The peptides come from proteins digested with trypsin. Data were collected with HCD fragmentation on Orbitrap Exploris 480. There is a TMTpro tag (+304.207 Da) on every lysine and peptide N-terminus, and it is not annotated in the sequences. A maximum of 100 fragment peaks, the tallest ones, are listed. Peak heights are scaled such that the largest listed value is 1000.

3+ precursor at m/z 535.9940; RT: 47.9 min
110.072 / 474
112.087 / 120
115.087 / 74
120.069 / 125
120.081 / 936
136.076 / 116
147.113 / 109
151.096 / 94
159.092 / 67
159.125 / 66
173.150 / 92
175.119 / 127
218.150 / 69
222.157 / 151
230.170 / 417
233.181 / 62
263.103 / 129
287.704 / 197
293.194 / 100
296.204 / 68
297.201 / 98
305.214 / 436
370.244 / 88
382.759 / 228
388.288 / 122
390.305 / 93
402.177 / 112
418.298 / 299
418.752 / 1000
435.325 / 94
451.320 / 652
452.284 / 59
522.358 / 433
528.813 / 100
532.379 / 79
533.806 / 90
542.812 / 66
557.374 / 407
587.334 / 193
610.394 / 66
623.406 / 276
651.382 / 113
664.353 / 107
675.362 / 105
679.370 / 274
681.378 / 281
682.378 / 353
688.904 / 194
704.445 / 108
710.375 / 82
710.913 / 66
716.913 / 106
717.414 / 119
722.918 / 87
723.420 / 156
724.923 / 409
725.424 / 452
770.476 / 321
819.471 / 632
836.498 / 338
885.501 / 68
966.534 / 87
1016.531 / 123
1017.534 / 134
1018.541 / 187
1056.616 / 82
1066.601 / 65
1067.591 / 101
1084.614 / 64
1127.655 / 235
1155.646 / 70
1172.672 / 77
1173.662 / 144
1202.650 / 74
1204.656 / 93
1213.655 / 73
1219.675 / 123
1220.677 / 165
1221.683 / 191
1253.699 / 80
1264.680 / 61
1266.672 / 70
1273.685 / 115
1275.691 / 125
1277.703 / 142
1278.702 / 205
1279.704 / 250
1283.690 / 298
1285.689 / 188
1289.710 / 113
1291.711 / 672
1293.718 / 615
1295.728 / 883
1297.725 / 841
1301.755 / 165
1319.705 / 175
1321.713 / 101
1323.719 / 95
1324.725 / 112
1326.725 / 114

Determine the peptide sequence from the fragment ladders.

Precursor neutral mass is 1604.960 Da (m/z 535.9940, charge state 3+).

We read the y series from the C-terminus, starting from water plus a proton (19.018):
y1 451.320: +432.302 = K(+304.21)
y2 522.358: +71.038 = A
y3 623.406: +101.048 = T
y4 770.476: +147.070 = F
y5 885.501: +115.025 = D
Beyond the last y ion, up to the whole peptide (MH+): 720.47 = unidentified residues

The b series is read from the N-terminus and starts from a proton (1.007):
b1 418.298: +417.291 = L/I with the terminal +304.21
b? 836.498: +418.200 = unidentified residues
b? 1084.614: +248.116 = possibly F + T
b? 1155.646: +71.032 = A
MH+ less water exceeds the last b ion by 432.31, corresponding to K(+304.21)

The complement of y 885.501 lies 303.18 from b 418.298: possibly F + R

The steps fix L<303.18>DFTAK, where a mass stands for residues that they leave open. Leu and Ile weigh the same, so both are written L.

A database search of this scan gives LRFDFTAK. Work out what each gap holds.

303.18 Da is RF, whose residues add up to 303.170.
Peptide mass: 1604.954 Da (calculated).

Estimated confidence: 99%
Assigned peaks: 451.32 is y1, 522.36 is y2, 623.41 is y3, 770.48 is y4, 885.50 is y5, 418.30 is b1, 287.70 is b2++, 836.50 is b4, 418.75 is b4++, 1084.61 is b6, 542.81 is b6++, 1155.65 is b7, 557.37 is b2-NH3, 704.45 is b3-NH3, 819.47 is b4-NH3, 966.53 is b5-NH3, 1066.60 is b6-H2O, 1067.59 is b6-NH3, 533.81 is b6-H2O++, 390.31 is a1, 1056.62 is a6, 1127.66 is a7, 112.09 is immonium R-NH3, 120.08 is immonium F, 305.21 is whole tag